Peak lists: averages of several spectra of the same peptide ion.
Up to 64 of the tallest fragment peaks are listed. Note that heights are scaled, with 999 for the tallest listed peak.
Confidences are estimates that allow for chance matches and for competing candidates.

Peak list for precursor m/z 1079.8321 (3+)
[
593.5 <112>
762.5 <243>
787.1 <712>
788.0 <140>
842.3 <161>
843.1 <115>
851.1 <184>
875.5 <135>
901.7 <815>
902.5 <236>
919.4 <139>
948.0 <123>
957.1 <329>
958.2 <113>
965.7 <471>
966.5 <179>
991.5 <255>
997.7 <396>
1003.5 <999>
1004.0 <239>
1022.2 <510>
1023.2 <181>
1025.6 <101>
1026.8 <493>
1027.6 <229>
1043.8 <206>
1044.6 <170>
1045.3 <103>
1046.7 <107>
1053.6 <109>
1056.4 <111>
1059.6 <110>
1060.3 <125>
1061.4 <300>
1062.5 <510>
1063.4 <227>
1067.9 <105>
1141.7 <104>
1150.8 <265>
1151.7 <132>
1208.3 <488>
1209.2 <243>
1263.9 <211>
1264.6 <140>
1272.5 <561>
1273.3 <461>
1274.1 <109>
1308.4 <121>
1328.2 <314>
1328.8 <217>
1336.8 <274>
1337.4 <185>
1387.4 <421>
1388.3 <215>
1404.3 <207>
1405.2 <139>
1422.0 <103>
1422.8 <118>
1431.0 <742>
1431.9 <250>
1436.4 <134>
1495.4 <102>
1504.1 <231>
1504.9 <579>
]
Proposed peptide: TEFSTQEDEQLQTQGNTDYFLSSGDKIR (99%)
Mods: none | Formula: C137H209N37O54 | Share of listed intensity explained: 46% | Source protein: Phytanoyl-CoA dioxygenase domain-containing protein 1 (Phyhd1, Q5BJP9) | Position in protein: 51-78 | Protein's organism: Rattus norvegicus | Order not fixed by the main ion series: T1-E2, E9-Q10, G15-D18, Y19-F20, S22-R28
Peak assignments: 593.5 (y10^2); 762.5 (y7); 787.1 (y14^2); 851.1 (y15^2); 875.5 (y8); 901.7 (y16^2); 965.7 (y17^2); 1003.5 (y26^3); 1022.2 (y18^2); 1026.8 (b18^2); 1150.8 (y20^2); 1208.3 (y21^2); 1272.5 (y22^2); 1308.4 (b11); 1336.8 (y23^2); 1387.4 (y24^2); 1431.0 (y25^2); 1504.1 (y26^2)

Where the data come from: Material from Rattus norvegicus was analysed. The method of fragmentation was CID. Low-resolution MS/MS; allow 0.5 m/z on fragment masses.